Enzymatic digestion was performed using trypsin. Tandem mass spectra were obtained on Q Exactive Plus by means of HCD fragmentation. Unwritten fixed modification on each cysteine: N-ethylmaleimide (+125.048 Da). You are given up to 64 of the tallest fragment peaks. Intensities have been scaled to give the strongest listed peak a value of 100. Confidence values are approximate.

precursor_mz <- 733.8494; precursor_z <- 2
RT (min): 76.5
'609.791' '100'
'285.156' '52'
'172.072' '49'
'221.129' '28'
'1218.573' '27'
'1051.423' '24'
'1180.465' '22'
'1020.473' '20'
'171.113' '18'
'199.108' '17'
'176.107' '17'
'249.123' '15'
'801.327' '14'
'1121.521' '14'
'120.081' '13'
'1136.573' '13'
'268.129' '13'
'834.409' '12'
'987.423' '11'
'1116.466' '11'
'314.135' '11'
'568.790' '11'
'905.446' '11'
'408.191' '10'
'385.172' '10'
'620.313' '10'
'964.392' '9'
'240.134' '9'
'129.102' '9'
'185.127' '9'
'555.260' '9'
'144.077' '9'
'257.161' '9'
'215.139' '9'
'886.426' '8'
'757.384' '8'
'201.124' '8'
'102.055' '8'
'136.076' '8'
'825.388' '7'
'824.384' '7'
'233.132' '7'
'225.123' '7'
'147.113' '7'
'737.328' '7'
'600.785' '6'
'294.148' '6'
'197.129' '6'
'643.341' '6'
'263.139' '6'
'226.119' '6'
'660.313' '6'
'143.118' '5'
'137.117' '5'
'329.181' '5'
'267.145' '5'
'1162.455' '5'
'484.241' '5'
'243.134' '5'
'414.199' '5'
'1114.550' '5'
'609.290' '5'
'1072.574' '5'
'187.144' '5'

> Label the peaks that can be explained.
[(620.31, "y6"), (834.41, "y8 +VD"), (905.45, "y9 +A"), (1020.47, "y10 +D"), (1121.52, "y11 +T"), (1218.57, "y12 +P"), (609.79, "y12++"), (660.31, "y13++ +T"), (249.12, "b2 +FT"), (137.12, "y1-H2O"), (600.79, "y12-H2O++"), (221.13, "a2"), (314.14, "PTD internal"), (385.17, "PTDA internal"), (484.24, "PTDAV internal"), (120.08, "imm(F)")]

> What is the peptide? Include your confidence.
FTPTDAVDGSSFSK[+8.0142]
Est. probability: 0.99
Other contenders: n/a

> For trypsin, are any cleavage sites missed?
None were missed.

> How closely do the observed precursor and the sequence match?
m/z calculated: 733.8481. Resulting error: +1.8 ppm.

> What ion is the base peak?
Peak m/z 609.791 -> y12++: the last 12 residues (PTDAVDGSSFSK), charge 2+.

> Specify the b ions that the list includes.
b2.